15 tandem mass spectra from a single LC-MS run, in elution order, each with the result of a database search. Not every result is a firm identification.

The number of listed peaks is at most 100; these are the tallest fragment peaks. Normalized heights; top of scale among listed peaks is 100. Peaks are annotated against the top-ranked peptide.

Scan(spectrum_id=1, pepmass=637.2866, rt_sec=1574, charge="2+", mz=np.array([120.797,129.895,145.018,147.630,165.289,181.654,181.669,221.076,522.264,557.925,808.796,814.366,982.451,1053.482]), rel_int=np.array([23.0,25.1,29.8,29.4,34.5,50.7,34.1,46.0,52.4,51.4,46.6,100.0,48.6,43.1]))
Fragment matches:
m/z 221.076: y2 +SD
m/z 814.366: b8
m/z 982.451: b10 +PA
m/z 1053.482: b11 +A
Candidate: ARDADTPSPAASD (fairly confident, 90%)

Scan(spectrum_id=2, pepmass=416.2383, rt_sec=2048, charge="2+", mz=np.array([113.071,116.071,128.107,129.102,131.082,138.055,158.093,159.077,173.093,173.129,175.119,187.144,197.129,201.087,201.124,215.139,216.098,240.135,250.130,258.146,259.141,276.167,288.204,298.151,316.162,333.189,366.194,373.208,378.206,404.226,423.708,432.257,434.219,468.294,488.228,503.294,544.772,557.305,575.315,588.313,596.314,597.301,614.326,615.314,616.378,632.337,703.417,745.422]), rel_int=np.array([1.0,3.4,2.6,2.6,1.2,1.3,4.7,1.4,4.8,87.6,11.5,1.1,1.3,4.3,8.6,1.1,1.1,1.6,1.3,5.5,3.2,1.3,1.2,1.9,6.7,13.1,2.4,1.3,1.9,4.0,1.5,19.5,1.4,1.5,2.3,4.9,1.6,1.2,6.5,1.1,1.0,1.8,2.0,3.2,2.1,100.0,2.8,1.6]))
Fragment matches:
m/z 175.119: y1 +R
m/z 404.226: y4 +SAA
m/z 503.294: y5 +V
m/z 616.378: y6 +L
m/z 216.098: b2 +NT
m/z 158.093: y1-NH3
Candidate: NTLVSAAR (leaning, 80%); alternatively NTLVASAR (doubtful, 5%)

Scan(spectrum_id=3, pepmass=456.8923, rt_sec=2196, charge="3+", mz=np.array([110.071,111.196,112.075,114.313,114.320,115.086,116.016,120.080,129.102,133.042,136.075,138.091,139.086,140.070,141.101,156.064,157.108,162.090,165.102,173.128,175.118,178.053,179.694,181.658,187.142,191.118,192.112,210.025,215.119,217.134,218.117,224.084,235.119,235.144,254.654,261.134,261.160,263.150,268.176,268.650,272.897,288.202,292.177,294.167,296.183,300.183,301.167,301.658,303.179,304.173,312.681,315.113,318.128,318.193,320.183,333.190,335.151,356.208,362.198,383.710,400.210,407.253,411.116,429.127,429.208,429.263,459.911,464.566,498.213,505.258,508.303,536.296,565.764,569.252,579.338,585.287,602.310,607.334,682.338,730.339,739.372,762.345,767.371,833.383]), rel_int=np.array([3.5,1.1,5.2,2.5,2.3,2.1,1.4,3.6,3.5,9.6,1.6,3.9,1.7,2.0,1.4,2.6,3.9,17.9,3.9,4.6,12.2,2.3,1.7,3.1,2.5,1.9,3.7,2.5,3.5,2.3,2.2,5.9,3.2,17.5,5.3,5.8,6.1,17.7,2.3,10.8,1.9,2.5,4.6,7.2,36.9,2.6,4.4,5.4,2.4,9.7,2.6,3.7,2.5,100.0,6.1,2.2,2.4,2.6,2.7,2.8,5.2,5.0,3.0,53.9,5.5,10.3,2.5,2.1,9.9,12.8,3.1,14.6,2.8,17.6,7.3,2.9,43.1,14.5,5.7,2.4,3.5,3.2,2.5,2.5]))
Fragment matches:
m/z 175.118: y1 +R
m/z 288.202: y2 +L
m/z 505.258: y4 +GC[+57.0215]
m/z 602.310: y5 +P
m/z 301.658: y5 2+
m/z 762.345: y6 +C[+57.0215]
m/z 833.383: y7 +A
m/z 294.167: b2 +RH
m/z 407.253: b3 +L
m/z 536.296: b4 +E
m/z 268.650: b4 2+
m/z 607.334: b5 +A
m/z 304.173: b5 2+
m/z 767.371: b6 +C[+57.0215]
m/z 157.108: y1-H2O
m/z 585.287: y5-NH3
m/z 508.303: a4
m/z 579.338: a5
m/z 739.372: a6
m/z 315.113: internal C[+57.0215]PG
m/z 110.071: imm. H
m/z 133.042: imm. C(cam)
Candidate: RHLEAC[+57.0215]PGC[+57.0215]LR (confident, 99%)

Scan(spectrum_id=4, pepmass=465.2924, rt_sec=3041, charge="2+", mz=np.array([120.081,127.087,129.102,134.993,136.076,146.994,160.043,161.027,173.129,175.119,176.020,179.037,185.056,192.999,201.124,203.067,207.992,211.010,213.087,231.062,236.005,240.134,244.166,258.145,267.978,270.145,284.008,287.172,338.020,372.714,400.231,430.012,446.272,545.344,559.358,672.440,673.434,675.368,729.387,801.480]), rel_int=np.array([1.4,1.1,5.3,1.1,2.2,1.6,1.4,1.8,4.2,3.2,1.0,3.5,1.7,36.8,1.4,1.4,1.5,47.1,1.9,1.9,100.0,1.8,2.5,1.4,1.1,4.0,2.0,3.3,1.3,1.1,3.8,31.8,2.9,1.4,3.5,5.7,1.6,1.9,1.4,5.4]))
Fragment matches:
m/z 175.119: y1 +R
m/z 446.272: y4 +GLT
m/z 559.358: y5 +L
m/z 672.440: y6 +I
m/z 801.480: y7 +E
m/z 258.145: b2 +KE
m/z 240.134: b2-H2O
Candidate: KEILGLTR (fairly confident, 90%)

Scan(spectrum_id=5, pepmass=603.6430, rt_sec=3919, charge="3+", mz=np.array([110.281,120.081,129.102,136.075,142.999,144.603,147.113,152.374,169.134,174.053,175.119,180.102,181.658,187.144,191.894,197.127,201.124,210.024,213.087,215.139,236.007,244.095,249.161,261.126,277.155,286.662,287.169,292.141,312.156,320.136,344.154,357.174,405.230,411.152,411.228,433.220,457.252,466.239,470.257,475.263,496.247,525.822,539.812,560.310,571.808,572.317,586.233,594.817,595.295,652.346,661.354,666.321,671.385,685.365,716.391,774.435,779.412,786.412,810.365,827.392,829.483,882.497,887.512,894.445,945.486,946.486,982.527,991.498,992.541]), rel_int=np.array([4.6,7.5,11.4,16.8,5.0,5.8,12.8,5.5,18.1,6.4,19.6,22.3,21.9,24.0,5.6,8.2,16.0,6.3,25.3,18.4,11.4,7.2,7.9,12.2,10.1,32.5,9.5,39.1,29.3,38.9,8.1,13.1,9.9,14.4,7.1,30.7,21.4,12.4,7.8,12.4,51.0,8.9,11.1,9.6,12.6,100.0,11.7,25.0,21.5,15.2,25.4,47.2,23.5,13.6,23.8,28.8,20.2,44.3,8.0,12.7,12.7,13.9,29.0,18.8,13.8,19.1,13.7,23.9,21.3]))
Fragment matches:
m/z 175.119: y1 +R
m/z 475.263: y5
m/z 572.317: y6 +P
m/z 286.662: y6 2+
m/z 671.385: y7 +V
m/z 786.412: y8 +D
m/z 982.527: y10 +PV
m/z 357.174: b3 +LQD
m/z 470.257: b4 +I
m/z 827.392: b7 +NDQ
m/z 457.252: y5-H2O
m/z 810.365: b7-NH3
m/z 312.156: internal PVD
Candidate: LQDINDQPVDVPAATGR (confident, 99%)

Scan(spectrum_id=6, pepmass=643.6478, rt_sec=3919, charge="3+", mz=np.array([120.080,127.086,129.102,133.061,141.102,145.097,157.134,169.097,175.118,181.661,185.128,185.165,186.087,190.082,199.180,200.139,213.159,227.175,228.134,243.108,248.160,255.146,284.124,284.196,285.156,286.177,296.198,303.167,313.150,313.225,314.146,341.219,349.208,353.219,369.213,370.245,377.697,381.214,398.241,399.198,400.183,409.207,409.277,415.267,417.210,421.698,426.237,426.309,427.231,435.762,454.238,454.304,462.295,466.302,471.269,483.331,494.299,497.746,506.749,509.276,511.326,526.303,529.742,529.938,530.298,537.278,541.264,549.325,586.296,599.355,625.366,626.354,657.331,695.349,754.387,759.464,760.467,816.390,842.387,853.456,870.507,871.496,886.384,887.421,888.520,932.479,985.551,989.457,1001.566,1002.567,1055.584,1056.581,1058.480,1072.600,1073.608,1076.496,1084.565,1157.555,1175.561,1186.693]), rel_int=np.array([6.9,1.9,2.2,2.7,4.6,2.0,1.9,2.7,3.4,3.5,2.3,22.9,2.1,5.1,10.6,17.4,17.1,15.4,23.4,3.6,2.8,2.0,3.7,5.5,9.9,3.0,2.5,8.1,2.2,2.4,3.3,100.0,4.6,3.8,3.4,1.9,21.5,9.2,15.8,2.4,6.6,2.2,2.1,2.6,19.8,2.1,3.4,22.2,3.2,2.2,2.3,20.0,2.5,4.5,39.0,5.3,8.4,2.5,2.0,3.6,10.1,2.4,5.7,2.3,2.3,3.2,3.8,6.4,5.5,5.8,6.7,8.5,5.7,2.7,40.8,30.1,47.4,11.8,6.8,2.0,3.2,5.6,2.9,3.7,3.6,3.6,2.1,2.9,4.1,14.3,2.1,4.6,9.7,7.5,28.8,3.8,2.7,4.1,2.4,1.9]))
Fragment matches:
m/z 175.118: y1 +R
m/z 471.269: y4 +PAQ
m/z 586.296: y5 +D
m/z 657.331: y6 +A
m/z 754.387: y7 +P
m/z 377.697: y7 2+
m/z 853.456: y8 +V
m/z 427.231: y8 2+
m/z 537.278: b5
m/z 695.349: b7 +SA
m/z 842.387: b8 +M[+15.9949]
m/z 421.698: b8 2+
m/z 989.457: b9 +F
m/z 1076.496: b10 +S
m/z 1175.561: b11 +V
m/z 454.238: y4-NH3
m/z 1058.480: b10-H2O
m/z 529.742: b10-H2O 2+
m/z 1157.555: b11-H2O
m/z 145.097: a2
m/z 284.124: internal PAD
m/z 120.080: imm. F
Candidate: TANLHSAM[+15.9949]FSVPADPAQR (confident, 99%)
Likely interfering peptide: VLANQPISLTTK, 2+, precursor 642.88. Ions: b2 213.159, y2 248.160, b3 284.196, y3 349.208, b4 398.241, y4 462.295, b5 526.303, y5 549.325, y7 759.464, y9 1001.566, y10 1072.600

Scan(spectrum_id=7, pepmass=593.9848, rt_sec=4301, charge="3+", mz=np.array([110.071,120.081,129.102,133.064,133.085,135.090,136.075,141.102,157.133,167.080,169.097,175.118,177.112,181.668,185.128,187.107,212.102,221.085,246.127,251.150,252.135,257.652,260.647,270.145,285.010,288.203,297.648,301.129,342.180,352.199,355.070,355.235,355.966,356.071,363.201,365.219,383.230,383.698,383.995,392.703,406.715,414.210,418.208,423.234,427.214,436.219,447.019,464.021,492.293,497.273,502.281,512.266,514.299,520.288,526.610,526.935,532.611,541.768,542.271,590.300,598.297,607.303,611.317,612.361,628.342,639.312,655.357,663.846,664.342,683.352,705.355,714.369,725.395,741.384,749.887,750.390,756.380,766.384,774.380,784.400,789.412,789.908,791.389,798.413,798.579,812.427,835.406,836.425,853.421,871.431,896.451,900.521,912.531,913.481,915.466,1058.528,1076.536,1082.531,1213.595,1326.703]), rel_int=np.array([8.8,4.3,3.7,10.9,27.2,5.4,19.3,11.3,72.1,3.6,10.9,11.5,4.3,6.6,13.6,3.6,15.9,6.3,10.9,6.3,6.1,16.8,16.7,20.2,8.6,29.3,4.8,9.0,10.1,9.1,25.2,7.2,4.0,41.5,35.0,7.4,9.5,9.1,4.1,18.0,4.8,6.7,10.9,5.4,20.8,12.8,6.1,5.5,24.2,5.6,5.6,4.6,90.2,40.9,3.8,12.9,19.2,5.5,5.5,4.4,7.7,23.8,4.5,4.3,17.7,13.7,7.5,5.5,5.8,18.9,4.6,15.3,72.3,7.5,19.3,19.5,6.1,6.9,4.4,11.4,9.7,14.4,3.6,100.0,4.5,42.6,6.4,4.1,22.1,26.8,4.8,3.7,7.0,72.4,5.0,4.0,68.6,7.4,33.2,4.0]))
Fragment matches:
m/z 175.118: y1 +R
m/z 288.203: y2 +L
m/z 514.299: y4 +PE
m/z 257.652: y4 2+
m/z 628.342: y5 +N
m/z 725.395: y6 +P
m/z 363.201: y6 2+
m/z 812.427: y7 +S
m/z 406.715: y7 2+
m/z 913.481: y8 +T
m/z 1076.536: y9 +Y
m/z 1213.595: y10 +H
m/z 607.303: y10 2+
m/z 663.846: y11 2+ +L
m/z 714.369: y12 2+ +T
m/z 749.887: y13 2+ +A
m/z 798.413: y14 2+ +P
m/z 532.611: y14 3+
m/z 185.128: b2 +AL
m/z 497.273: y4-NH3
m/z 611.317: y5-NH3
m/z 896.451: y8-NH3
m/z 1058.528: y9-H2O
m/z 598.297: y10-H2O 2+
m/z 705.355: y12-H2O 2+
m/z 789.412: y14-H2O 2+
m/z 789.908: y14-NH3 2+
m/z 157.133: a2
m/z 141.102: internal PA-CO
m/z 169.097: internal PA
m/z 212.102: internal PN
m/z 251.150: internal LH
m/z 252.135: internal PAT-H2O
m/z 270.145: internal PAT
m/z 301.129: internal HY
m/z 352.199: internal TLH
m/z 383.230: internal LPAT
m/z 423.234: internal ATLH
m/z 520.288: internal PATLH
m/z 683.352: internal PATLHY
m/z 110.071: imm. H
m/z 136.075: imm. Y
m/z 664.342: y11 2+ 13C
m/z 750.390: y13 2+ 13C
Candidate: ALPATLHYTSPNPELR (confident, 99%)

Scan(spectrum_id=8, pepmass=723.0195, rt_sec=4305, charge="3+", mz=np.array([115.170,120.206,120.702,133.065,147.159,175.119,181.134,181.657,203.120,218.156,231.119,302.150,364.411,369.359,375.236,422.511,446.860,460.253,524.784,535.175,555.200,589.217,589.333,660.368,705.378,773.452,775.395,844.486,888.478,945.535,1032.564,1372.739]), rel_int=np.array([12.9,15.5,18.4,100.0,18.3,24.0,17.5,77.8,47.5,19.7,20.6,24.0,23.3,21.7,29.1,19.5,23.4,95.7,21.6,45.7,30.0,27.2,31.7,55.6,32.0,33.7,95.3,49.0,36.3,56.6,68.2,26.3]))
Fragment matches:
m/z 175.119: y1 +R
m/z 460.253: y4 +PTS
m/z 660.368: y6 +TV
m/z 775.395: y7 +D
m/z 888.478: y8 +I
m/z 231.119: b2 +MV
m/z 302.150: b3 +A
m/z 203.120: a2
Candidate: MVASTSAFGANQNIDTVPTSR (fairly confident, 90%)
Likely interfering peptide: LGNQSTALADVSIR, 2+, precursor 722.89. Ions: y3 375.236, y5 589.333, y7 773.452, y8 844.486, y9 945.535, y10 1032.564

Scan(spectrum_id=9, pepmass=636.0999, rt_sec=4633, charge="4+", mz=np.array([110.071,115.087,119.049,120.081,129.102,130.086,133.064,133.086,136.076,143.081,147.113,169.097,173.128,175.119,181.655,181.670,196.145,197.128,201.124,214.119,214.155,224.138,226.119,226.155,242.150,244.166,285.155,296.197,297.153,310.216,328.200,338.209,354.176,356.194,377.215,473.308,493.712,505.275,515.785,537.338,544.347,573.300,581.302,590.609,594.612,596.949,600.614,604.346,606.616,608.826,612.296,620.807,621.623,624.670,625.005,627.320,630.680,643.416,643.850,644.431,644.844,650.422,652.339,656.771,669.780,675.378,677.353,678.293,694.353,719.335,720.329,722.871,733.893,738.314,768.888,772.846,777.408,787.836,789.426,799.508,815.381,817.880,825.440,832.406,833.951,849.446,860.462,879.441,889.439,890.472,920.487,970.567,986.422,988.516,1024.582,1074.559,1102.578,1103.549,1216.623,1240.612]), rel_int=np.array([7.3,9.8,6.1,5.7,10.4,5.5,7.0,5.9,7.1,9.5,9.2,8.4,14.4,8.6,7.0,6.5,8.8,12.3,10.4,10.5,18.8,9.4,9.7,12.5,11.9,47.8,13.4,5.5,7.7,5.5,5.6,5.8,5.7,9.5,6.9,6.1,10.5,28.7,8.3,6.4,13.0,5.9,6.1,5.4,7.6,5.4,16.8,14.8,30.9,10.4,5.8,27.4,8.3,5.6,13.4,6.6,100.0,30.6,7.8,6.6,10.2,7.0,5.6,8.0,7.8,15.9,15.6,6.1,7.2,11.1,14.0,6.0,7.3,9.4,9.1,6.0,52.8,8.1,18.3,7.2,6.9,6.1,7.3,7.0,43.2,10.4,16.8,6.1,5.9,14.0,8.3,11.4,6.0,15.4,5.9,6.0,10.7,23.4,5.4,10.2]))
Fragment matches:
m/z 147.113: y1 +K
m/z 473.308: y5
m/z 544.347: y6 +A
m/z 643.416: y7 +V
m/z 799.508: y9 +GV
m/z 970.567: y11 +GN
m/z 630.680: y21 3+
m/z 143.081: b2 +AA
m/z 214.119: b3 +A
m/z 285.155: b4 +A
m/z 356.194: b5 +A
m/z 581.302: b7 +PQ
m/z 652.339: b8 +A
m/z 129.102: y1-H2O
m/z 130.086: y1-NH3
m/z 201.124: y2-NH3
m/z 1024.582: y12-NH3
m/z 1240.612: b14-NH3
m/z 777.408: b18-H2O 2+
m/z 115.087: a2
m/z 328.200: a5
Candidate: AAAAAPQAPPKPADTAAAGNGVVAALAAK (fairly confident, 90%)
Likely interfering peptide: QLISLIHDQANAVQTTR, 3+, precursor 636.68. Ions: y1 175.119, b2 242.150, y3 377.215, y4 505.275, y6 675.378, y7 789.426, y8 860.462, y9 988.516, y10 1103.549

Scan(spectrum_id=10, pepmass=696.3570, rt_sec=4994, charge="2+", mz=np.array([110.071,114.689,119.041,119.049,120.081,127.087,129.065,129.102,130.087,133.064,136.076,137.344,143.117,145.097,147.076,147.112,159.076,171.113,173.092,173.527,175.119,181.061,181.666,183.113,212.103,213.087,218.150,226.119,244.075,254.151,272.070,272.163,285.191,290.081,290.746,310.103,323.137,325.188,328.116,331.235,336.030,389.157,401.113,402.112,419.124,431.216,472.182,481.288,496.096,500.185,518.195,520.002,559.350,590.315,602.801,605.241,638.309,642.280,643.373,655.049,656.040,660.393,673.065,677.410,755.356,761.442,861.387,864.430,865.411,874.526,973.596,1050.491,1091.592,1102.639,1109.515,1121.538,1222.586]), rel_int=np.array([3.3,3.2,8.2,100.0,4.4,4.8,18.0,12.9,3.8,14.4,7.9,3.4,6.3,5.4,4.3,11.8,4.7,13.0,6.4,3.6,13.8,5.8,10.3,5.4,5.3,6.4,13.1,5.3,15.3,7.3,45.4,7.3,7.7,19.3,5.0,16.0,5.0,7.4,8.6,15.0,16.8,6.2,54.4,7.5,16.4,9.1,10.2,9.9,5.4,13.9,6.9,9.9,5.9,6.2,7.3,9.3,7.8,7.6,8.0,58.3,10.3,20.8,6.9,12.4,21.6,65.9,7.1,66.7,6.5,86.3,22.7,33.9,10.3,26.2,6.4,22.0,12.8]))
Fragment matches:
m/z 147.112: y1 +K
m/z 218.150: y2 +A
m/z 331.235: y3 +L
m/z 559.350: y5 +DI
m/z 660.393: y6 +T
m/z 761.442: y7 +T
m/z 874.526: y8 +L
m/z 973.596: y9 +V
m/z 1102.639: y10 +E
m/z 290.081: b2 +EC[+57.0215]
m/z 419.124: b3 +E
m/z 518.195: b4 +V
m/z 129.102: y1-H2O
m/z 130.087: y1-NH3
m/z 643.373: y6-NH3
m/z 272.070: b2-H2O
m/z 401.113: b3-H2O
m/z 500.185: b4-H2O
m/z 431.216: internal LTTD
Candidate: EC[+57.0215]EVLTTDILAK (confident, 99%)
Likely interfering peptide: VATAGEPNFMDLK, 2+, precursor 696.85. Ions: b2 171.113, b3 272.163, y7 864.430, y9 1050.491, y10 1121.538, y11 1222.586

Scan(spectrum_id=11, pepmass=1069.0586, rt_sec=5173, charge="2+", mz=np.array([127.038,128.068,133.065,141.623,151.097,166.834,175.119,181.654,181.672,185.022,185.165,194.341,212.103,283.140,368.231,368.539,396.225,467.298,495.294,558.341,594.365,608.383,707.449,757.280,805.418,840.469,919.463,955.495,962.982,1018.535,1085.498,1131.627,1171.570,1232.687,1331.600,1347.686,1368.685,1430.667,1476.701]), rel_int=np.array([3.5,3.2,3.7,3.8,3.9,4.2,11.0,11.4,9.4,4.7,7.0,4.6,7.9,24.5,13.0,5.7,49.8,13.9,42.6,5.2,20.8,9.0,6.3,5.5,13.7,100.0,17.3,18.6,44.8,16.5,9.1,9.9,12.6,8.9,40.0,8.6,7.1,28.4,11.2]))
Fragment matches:
m/z 175.119: y1 +R
m/z 558.341: y5
m/z 840.469: y9
m/z 955.495: y10 +D
m/z 1171.570: y12 +TD
m/z 1331.600: y13 +C[+57.0215]
m/z 1430.667: y14 +V
m/z 962.982: y20 2+
m/z 495.294: b6
m/z 608.383: b7 +L
m/z 707.449: b8 +V
m/z 185.165: a2
m/z 467.298: a6
m/z 212.103: internal PGG
m/z 283.140: internal PGGA
m/z 396.225: internal PGGAL
Candidate: IVPGGALVVC[+57.0215]TDDPGGAALAQR (fairly confident, 90%)

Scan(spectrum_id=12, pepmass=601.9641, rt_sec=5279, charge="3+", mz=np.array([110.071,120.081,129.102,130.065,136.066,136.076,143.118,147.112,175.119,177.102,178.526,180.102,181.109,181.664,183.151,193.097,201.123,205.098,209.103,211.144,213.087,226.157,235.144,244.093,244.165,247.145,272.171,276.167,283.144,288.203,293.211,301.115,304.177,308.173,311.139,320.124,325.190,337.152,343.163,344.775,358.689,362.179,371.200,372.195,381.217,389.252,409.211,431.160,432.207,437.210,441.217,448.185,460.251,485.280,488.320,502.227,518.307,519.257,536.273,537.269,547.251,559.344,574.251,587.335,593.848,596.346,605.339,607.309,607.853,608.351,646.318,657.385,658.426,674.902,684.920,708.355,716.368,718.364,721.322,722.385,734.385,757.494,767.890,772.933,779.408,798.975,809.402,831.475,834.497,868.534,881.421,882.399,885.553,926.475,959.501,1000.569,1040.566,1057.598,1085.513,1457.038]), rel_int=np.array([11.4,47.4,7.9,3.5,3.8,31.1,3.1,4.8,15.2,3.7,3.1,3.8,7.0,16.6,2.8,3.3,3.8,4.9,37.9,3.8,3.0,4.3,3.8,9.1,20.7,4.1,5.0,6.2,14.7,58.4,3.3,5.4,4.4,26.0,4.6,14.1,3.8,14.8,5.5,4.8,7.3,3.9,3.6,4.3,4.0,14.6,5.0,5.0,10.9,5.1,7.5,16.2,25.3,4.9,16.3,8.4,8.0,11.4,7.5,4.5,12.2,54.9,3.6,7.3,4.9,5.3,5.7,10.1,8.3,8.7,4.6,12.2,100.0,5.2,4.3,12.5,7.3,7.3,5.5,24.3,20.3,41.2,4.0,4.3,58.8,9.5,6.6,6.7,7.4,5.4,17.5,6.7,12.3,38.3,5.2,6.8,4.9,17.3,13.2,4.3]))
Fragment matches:
m/z 175.119: y1 +R
m/z 536.273: y4 +VMM
m/z 607.309: y5 +A
m/z 708.355: y6 +T
m/z 809.402: y7 +T
m/z 519.257: y9 2+ +DL
m/z 311.139: b2 +YF
m/z 882.399: b7
m/z 283.144: a2
m/z 120.081: imm. F
m/z 136.076: imm. Y
Candidate: YFVDKNDLTTAVMMR (fairly confident, 90%)
Likely interfering peptide: FGDQVVAVLTR, 2+, precursor 602.84. Ions: b2 205.098, y2 276.167, b3 320.124, y3 389.252, b4 448.185, y4 488.320, b5 547.251, b6 646.318, y6 658.426, y7 757.494, y8 885.553, y10 1057.598

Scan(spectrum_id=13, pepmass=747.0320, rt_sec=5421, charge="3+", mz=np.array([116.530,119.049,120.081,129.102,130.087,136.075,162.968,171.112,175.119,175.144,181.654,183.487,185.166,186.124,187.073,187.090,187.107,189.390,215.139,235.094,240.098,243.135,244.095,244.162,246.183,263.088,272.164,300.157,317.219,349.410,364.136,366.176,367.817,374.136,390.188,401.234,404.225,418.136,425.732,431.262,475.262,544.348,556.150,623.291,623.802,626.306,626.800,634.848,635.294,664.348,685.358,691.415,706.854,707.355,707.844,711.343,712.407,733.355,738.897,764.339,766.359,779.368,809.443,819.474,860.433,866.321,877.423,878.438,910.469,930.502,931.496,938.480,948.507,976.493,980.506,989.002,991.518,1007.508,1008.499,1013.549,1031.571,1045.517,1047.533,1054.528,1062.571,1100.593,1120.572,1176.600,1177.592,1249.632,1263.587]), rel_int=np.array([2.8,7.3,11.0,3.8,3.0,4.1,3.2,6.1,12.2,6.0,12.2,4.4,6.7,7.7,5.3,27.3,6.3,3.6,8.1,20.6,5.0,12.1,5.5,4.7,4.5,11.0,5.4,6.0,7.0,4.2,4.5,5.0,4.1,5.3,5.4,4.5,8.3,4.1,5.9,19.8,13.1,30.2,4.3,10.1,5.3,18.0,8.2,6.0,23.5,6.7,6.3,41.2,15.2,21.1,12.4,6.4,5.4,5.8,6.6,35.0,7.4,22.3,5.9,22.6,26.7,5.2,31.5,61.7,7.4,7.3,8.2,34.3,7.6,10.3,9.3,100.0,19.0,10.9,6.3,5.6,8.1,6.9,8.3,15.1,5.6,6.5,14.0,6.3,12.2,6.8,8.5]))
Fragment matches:
m/z 175.119: y1 +R
m/z 404.225: y4 +SAA
m/z 475.262: y5 +A
m/z 635.294: y6 +C[+57.0215]
m/z 764.339: y7 +E
m/z 877.423: y8 +L
m/z 976.493: y9 +V
m/z 1047.533: y10 +A
m/z 860.433: y16 2+
m/z 938.480: y18 2+ +GV
m/z 989.002: y19 2+ +T
m/z 1054.528: y20 2+ +M
m/z 263.088: b2 +MM
m/z 364.136: b3 +T
m/z 733.355: b7
m/z 1263.587: b12
m/z 980.506: y19-NH3 2+
m/z 1045.517: y20-H2O 2+
m/z 623.291: b12-H2O 2+
m/z 235.094: a2
m/z 120.081: imm. F
Candidate: MMTGVGRPQFSAVLEC[+57.0215]ASAAR (confident, 99%)

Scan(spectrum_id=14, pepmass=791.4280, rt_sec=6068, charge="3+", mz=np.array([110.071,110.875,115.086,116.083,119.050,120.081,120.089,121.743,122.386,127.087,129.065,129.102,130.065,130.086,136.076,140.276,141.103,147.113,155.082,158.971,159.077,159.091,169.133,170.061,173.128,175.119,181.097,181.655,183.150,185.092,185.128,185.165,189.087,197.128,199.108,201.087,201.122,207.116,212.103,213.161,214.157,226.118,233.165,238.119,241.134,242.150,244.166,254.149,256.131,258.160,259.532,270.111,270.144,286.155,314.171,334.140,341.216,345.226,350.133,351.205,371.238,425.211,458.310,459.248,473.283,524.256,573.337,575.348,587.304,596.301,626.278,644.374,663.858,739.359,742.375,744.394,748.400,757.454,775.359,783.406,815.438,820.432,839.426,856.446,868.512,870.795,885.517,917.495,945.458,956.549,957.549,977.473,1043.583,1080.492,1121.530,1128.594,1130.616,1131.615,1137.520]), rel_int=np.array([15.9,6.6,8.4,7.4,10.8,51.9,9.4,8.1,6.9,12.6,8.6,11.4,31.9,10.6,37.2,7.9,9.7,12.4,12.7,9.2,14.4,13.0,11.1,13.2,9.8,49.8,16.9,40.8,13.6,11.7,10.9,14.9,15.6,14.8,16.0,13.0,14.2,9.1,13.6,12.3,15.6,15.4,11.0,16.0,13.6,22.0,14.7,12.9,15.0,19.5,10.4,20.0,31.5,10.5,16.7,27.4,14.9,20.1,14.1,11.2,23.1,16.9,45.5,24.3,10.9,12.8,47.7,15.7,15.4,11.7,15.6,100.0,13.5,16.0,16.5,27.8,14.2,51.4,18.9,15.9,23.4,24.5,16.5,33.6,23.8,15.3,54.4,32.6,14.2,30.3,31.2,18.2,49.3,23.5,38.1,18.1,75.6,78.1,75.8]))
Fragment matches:
m/z 175.119: y1 +R
m/z 345.226: y3 +AV
m/z 458.310: y4 +L
m/z 573.337: y5 +D
m/z 644.374: y6 +A
m/z 757.454: y7 +L
m/z 885.517: y8 +Q
m/z 956.549: y9 +A
m/z 1043.583: y10 +S
m/z 1130.616: y11 +S
m/z 189.087: b2 +ST
m/z 270.144: b3-H2O
m/z 856.446: b9-H2O
m/z 238.119: internal GPT-H2O
m/z 254.149: internal VGP
m/z 256.131: internal GPT
m/z 957.549: y9 13C
m/z 1131.615: y11 13C
Candidate: STVSGETLVGPTLSSAQLADLAVR (fairly confident, 90%)

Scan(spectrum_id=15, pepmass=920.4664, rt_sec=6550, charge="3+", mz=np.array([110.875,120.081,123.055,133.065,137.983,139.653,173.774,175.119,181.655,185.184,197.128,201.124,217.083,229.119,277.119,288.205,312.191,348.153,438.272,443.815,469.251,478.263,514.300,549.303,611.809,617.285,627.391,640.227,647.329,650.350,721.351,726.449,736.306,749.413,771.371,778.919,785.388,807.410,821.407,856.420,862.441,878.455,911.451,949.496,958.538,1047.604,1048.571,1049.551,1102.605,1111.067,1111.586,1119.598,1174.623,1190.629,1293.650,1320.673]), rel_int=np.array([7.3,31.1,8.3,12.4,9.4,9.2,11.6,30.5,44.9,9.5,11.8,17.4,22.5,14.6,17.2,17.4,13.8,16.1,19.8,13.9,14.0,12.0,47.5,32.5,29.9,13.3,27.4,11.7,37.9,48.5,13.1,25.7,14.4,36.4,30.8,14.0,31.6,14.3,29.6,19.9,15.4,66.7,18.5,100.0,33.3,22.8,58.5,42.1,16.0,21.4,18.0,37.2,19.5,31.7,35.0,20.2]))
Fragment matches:
m/z 175.119: y1 +R
m/z 478.263: y4 +TTT
m/z 549.303: y5 +A
m/z 650.350: y6 +T
m/z 749.413: y7 +V
m/z 878.455: y8 +E
m/z 949.496: y9 +A
m/z 1048.571: y10 +V
m/z 1119.598: y11 +A
m/z 1190.629: y12 +A
m/z 611.809: b13 2+
m/z 1293.650: b14 +A
m/z 647.329: b14 2+
m/z 785.388: b16 2+ +FE
m/z 856.420: b18 2+ +AA
m/z 911.451: y18-NH3 2+
m/z 201.124: internal VT
m/z 229.119: internal EV
m/z 277.119: internal FE
m/z 120.081: imm. F
Candidate: VSGITHPSAATAEAFEAAVAEVTATTTR (fairly confident, 90%)

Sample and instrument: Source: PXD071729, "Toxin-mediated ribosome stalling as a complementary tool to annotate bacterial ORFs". Organism of origin: Mycobacterium tuberculosis H37Rv. The protease here was trypsin. Recorded on Orbitrap Eclipse.